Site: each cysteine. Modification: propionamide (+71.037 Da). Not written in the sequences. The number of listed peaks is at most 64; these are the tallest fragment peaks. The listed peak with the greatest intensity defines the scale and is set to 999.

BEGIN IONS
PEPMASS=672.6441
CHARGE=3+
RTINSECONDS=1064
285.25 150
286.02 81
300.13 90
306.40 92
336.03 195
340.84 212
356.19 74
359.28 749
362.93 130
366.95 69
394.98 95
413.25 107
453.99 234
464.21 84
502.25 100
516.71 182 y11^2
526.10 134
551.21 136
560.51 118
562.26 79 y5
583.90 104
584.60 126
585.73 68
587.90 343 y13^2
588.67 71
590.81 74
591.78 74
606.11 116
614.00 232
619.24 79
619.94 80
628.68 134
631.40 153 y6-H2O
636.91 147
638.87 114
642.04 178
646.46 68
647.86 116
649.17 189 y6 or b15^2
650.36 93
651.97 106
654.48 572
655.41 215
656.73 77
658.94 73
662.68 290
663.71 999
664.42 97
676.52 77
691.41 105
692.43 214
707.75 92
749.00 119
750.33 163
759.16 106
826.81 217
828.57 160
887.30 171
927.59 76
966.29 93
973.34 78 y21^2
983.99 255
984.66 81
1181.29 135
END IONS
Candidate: APETGAEADAAPGASASAQESK
Conf.: highly likely, 90%
Lower-ranked matches: n/a
Modifications: none; Elemental formula: C81H130N24O36; Calculated mass: 2014.9080 Da; Precursor error: +1.2 ppm; Intensity explained: 10%; Source protein: Trigger factor (tig, A0ABQ0E9B9); Observed mass: 2014.910 Da; Residues whose order the peaks leave open: P2-D9, P12-S17, A18-K22

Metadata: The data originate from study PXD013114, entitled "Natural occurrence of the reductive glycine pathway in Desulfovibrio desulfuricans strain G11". The sample originates from Desulfovibrio falkowii. Experimental condition: strain: G11 (DSM 7057); material: cells; medium: heterotrophic (acetate/H2/CO2/sulphate); time: late exponential phase. Protein cleavage by trypsin. Spectra from LTQ Orbitrap, fragmentation method CID. Expect fragment mass errors of up to 0.5 m/z.